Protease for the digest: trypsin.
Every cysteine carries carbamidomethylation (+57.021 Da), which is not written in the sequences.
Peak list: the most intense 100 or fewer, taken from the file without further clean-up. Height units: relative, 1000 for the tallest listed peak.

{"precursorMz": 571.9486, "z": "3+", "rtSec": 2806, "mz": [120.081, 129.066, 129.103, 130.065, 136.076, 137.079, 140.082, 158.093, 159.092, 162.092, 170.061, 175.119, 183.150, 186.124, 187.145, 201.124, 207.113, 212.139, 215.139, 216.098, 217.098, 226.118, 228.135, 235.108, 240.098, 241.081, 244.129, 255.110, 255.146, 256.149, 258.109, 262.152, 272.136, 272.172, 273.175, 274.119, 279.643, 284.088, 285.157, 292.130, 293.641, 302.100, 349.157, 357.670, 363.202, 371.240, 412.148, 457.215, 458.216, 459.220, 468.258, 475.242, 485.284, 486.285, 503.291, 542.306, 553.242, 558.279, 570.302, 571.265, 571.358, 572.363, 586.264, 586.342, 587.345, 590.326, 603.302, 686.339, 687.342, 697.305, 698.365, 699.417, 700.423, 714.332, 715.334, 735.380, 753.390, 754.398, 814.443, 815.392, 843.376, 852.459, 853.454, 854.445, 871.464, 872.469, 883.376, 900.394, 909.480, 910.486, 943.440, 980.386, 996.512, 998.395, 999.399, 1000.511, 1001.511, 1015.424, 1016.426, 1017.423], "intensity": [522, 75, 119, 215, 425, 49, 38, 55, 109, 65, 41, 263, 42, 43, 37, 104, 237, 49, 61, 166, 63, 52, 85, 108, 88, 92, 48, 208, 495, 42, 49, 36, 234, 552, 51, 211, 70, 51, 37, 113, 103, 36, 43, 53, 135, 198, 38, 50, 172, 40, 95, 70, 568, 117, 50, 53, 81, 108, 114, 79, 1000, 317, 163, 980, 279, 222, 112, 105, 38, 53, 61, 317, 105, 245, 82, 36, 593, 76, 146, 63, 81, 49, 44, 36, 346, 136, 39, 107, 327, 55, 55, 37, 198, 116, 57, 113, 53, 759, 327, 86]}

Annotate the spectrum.
mz,ion
1015.42,b8
485.28,y4
272.17,y2
255.15,y2-NH3
871.46,y8
1016.43,b8 13C
699.42,y6
175.12,y1
714.33,b5
272.14,b2
255.11,b2-NH3
371.24,y3
458.22,b3
216.10,int. TN
814.44,y7
872.47,y8 13C
486.29,y4 13C
998.40,b8-NH3
1000.51,y9
159.09,imm(W)
900.39,b7
700.42,y6 13C
686.34,a5
293.64,b4++
468.26,y4-NH3
240.10,int. QE-H2O
1017.42,b8 13C2
715.33,b5 13C
843.38,b6
215.14,int. IT
999.40,b8-NH3 13C
158.09,y1-NH3
357.67,b5++
697.31,b5-NH3
1001.51,y9 13C
273.18,y2 13C
284.09,int. EGD-H2O
258.11,int. QE
186.12,y3++
349.16,b5-NH3++
256.15,y2-NH3 13C
459.22,b3 13C
883.38,b7-NH3
687.34,a5 13C
285.16,y5-NH3++
187.15,int. IT-CO
302.10,int. EGD
854.45,y8-NH3

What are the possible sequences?
DRWQQEGDITNVPR, 99%

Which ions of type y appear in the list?
y1, y2, y3, y4, y6, y7, y8 and y9.